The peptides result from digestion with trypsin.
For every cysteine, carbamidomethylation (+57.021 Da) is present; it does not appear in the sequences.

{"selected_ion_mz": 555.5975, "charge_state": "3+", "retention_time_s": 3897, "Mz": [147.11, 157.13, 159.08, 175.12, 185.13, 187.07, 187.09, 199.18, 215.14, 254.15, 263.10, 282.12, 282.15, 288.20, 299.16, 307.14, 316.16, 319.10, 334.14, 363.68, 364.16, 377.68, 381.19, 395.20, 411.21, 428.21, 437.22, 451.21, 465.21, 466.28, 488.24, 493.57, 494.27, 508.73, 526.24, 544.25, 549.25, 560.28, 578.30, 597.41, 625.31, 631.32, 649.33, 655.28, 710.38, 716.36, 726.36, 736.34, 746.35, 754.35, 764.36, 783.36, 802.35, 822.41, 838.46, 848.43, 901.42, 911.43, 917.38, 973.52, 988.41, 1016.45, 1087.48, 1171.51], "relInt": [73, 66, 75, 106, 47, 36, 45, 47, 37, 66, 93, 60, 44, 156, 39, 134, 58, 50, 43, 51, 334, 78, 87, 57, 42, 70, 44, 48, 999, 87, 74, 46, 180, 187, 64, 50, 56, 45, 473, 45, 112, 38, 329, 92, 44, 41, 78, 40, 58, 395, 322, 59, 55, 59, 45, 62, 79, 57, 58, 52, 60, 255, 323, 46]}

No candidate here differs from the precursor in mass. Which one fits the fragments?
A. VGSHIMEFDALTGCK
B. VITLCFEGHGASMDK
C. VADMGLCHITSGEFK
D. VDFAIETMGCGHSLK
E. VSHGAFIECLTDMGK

Answer: A, VGSHIMEFDALTGCK. The b and y ion matches total 21 for A, 3 for B, 2 for C, 2 for D and 3 for E.

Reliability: near certain
Identified fragments: 147.11 [y1], 157.13 [internal AL-CO], 159.08 [internal TG], 185.13 [internal AL], 187.07 [internal DA], 215.14 [internal LT], 263.10 [internal FD], 282.12 [internal GSH], 307.14 [y2], 316.16 [y6-H2O++], 319.10 [internal TGC], 334.14 [internal FDA], 364.16 [y3], 377.68 [b7++], 381.19 [b4], 395.20 [internal GSHI], 451.21 [b8++], 465.21 [y4], 466.28 [a5], 494.27 [b5], 508.73 [b9++], 544.25 [b10++], 560.28 [y5-H2O], 578.30 [y5], 625.31 [b6], 631.32 [y6-H2O], 649.33 [y6], 726.36 [a7], 736.34 [b7-H2O], 746.35 [y7-H2O], 754.35 [b7], 764.36 [y7], 783.36 [y14++], 901.42 [b8], 911.43 [y8], 1016.45 [b9], 1087.48 [b10], 1171.51 [y10]